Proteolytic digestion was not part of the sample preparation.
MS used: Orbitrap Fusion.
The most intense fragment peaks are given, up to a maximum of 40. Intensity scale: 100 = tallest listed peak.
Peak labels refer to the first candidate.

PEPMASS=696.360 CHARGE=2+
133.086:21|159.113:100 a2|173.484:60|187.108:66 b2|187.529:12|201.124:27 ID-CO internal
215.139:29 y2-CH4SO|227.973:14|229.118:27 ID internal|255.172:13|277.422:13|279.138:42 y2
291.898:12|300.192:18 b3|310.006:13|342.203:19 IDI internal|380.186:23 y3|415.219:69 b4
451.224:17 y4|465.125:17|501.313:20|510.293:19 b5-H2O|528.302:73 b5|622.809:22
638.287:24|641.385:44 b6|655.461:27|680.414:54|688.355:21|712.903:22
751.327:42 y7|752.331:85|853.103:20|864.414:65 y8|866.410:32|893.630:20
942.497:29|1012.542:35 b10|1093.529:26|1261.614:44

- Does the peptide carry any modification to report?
  Yes - oxidation on M12.

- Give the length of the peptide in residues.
  Its length is 13 residues.

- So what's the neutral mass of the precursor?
  Subtract 1.00728 from the m/z and multiply the result by 2: 1390.705 Da.

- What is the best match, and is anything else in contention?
  SVIDIINGEATM(ox)L
Posterior probability: 99%